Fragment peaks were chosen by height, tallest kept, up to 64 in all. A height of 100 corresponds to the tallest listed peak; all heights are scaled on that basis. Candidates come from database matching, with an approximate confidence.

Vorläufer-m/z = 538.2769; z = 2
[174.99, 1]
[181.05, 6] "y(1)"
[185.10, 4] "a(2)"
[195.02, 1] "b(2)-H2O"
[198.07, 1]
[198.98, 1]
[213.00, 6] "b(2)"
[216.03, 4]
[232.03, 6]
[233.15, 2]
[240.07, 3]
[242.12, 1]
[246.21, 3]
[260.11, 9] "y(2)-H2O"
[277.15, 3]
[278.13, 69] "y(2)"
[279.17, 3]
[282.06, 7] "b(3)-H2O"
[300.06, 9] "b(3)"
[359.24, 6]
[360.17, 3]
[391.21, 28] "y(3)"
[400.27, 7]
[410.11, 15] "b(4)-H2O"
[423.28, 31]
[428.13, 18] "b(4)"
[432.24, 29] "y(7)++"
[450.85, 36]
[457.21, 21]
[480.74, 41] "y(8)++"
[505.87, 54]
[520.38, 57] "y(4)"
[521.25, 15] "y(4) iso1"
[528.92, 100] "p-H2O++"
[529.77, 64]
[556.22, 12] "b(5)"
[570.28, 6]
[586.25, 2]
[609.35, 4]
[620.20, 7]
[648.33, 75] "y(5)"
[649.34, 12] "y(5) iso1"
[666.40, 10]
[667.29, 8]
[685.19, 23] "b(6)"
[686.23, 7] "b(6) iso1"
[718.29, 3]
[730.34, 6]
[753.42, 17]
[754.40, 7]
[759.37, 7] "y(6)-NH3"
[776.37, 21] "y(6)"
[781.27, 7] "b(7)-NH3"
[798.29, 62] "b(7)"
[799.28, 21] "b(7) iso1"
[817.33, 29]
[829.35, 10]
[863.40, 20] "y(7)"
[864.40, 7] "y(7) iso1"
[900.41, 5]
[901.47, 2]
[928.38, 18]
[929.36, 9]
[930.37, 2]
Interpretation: DPSQQELPR[Label:13C(6)]
Posterior probability: 0.99
Formula: C38[13C]6H72N14O17
Calculated monoisotopic mass: 1074.5401 Da
Precursor error: -0.8 ppm
Matched intensity: 64%
Cleavages seen: 8 of 8
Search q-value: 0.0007
Protein's organism: Homo sapiens

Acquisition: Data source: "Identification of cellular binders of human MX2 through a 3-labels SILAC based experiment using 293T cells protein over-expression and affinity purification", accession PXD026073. Taxon: Homo sapiens. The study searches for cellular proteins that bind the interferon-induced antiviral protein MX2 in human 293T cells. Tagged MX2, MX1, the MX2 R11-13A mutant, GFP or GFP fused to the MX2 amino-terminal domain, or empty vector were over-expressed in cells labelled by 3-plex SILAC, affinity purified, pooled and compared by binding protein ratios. The peptides come from proteins digested with trypsin. The experiment used LTQ Orbitrap Velos as its mass spectrometer. Fragments were measured at unit resolution, so match them within 0.5 m/z.